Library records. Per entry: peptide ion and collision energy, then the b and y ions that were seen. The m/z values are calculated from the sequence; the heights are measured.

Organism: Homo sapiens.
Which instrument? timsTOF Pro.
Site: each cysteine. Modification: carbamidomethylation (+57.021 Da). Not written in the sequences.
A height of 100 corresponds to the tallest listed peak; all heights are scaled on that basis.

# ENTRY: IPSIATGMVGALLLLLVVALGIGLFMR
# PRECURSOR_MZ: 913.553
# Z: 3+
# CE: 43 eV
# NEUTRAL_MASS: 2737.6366
m/z (Th)	int	Annotation
298.176	3	b3+
306.159	8	y2+
453.228	12	y3+
482.297	15	b5+
566.312	40	y4+
583.345	12	b6+
623.333	32	y5+
640.366	12	b7+
736.417	22	y6+
771.407	10	b8+
793.439	100	y7+
870.475	18	b9+
906.523	22	y8+
927.497	11	b10+
977.560	19	y9+
998.534	7	b11+
1076.629	3	y10+
1078.657	12	y21++
1111.618	7	b12+
1175.697	7	y11+
1224.702	12	b13+
1288.781	7	y12+
1337.786	23	b14+
1401.865	7	y13+

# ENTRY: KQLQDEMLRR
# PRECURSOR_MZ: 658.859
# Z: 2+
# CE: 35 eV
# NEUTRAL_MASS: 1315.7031
m/z (Th)	int	Annotation
370.245	72	b3+
498.303	35	b4+
575.345	37	y4+
613.330	100	b5+
704.387	37	y5+
947.473	66	y7+
1060.557	52	y8+
1142.599	80	b9+
1188.615	40	y9+

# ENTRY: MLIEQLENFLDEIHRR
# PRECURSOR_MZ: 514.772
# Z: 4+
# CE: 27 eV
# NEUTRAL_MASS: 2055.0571
m/z (Th)	int	Annotation
355.706	38	y5++
413.220	22	y6++
469.762	50	y7++
487.258	18	b4+
543.296	62	y8++
581.363	8	y4+
600.318	100	y9++
615.317	37	b5+
664.839	35	y10++
710.406	28	y5+
728.401	31	b6+
825.433	39	y6+
857.444	42	b7+

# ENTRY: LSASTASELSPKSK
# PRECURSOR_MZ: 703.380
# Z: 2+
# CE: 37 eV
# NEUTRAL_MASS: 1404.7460
m/z (Th)	int	Annotation
272.160	61	b3+
359.193	100	b4+
460.240	33	b5+
531.277	70	b6+
659.409	78	y6+
875.483	11	y8+
946.520	57	y9+
1047.568	49	y10+
1134.600	53	y11+
1259.648	29	b13+

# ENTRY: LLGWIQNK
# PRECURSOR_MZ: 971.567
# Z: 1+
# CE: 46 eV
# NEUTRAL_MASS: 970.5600
m/z (Th)	int	Annotation
284.197	30	b3+
389.214	100	y3+
470.276	49	b4+
502.298	45	y4+
583.360	81	b5+
688.378	45	y5+
711.419	63	b6+
745.399	67	y6+
825.462	55	b7+
858.483	10	y7+

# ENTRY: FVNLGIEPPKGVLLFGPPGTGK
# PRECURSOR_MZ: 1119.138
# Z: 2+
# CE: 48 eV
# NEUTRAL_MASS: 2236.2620
m/z (Th)	int	Annotation
247.144	92	b2+
305.182	11	y3+
361.187	10	b3+
459.256	35	y5+
474.271	39	b4+
531.293	74	b5+
556.309	100	y6+
613.330	21	y7+
644.377	38	b6+
760.399	26	y8+
773.419	66	b7+
873.483	9	y9+
1142.657	9	y12+
1464.857	38	y15+
1477.878	11	b14+

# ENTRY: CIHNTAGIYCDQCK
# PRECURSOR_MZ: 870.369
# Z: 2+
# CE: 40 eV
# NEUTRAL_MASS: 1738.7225
m/z (Th)	int	Annotation
411.181	25	b3+
525.224	50	b4+
873.323	23	y6+
1043.428	100	y8+
1114.466	73	y9+

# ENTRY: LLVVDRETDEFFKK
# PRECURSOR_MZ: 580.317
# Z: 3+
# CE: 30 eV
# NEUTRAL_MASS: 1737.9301
m/z (Th)	int	Annotation
227.175	21	b2+
275.208	13	y2+
326.244	27	b3+
422.276	56	y3+
425.312	35	b4+
521.282	29	b9++
522.256	25	y8++
569.345	5	y4+
600.306	21	y9++
657.820	24	y10++
698.387	40	y5+
707.354	100	y11++
756.888	57	y12++
813.414	26	y6+
813.430	50	y13++
1041.557	5	b9+